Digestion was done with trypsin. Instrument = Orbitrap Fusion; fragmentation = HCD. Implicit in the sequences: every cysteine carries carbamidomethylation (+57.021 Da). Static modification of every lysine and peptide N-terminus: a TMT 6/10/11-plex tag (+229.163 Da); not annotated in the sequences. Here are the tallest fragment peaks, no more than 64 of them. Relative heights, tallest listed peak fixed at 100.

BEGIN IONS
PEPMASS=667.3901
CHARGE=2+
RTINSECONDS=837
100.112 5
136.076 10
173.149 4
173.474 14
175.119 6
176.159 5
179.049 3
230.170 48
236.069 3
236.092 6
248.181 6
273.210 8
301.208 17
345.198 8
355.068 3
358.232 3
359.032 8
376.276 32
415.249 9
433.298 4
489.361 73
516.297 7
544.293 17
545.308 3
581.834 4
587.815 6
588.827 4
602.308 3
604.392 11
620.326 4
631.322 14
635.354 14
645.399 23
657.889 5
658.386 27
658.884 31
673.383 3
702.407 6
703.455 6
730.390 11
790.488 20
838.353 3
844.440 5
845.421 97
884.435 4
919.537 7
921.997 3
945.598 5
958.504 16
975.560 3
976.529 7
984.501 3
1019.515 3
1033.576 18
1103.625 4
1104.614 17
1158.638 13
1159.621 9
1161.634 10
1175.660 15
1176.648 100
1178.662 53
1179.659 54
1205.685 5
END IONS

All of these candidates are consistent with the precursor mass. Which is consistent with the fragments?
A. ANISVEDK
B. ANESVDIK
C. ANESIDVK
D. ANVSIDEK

The answer is B.

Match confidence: confident
Explained peaks: 230.170 -> intact tag; 273.210 -> a1; 301.208 -> b1; 376.276 -> y1; 415.249 -> b2; 489.361 -> y2; 516.297 -> a3; 544.293 -> b3; 604.392 -> y3; 631.322 -> b4; 658.386 -> p-H2O++; 658.884 -> p-NH3++; 703.455 -> y4; 730.390 -> b5; 790.488 -> y5; 845.421 -> b6; 919.537 -> y6; 958.504 -> b7; 1033.576 -> y7